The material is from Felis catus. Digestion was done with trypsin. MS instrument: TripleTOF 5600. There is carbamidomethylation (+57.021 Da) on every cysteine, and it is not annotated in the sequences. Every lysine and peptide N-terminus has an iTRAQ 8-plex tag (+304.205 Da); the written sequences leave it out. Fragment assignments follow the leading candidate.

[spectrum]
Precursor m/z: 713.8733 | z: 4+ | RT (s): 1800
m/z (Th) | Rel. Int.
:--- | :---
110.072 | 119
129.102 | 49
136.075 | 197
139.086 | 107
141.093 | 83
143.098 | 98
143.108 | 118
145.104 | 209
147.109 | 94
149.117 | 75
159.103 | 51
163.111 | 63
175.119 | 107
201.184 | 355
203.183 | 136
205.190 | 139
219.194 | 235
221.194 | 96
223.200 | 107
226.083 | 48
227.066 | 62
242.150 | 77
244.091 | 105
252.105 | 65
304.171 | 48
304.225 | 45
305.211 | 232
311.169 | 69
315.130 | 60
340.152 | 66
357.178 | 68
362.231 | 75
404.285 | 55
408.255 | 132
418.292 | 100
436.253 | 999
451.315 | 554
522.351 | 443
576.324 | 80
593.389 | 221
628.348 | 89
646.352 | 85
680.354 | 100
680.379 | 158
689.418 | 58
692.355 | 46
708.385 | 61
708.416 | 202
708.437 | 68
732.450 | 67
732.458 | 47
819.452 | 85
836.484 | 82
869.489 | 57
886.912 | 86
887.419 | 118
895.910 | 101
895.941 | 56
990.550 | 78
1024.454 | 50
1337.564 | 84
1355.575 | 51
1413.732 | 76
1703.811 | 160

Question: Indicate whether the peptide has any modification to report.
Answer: No.

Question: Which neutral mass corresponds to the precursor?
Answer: Neutral mass = 4 × (m/z − 1.00728) = 2851.464 Da.

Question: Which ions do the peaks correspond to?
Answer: 451.315 (y1); 522.351 (y2); 593.389 (y3); 708.416 (y4); 836.484 (y5); 436.253 (b1); 680.379 (b3); 990.550 (b6); 1703.811 (b13); 895.910 (b14²⁺); 819.452 (y5-NH3); 886.912 (b14-H2O²⁺); 887.419 (b14-NH3²⁺); 408.255 (a1); 242.150 (internal LQ); 244.091 (internal QD); 311.169 (internal PVN); 315.130 (internal QDA); 357.178 (internal LQD); 110.072 (Imm-H); 305.211 (intact tag)

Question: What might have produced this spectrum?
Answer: MPFPVNHGTSSEDSLLQDAAK [0.99]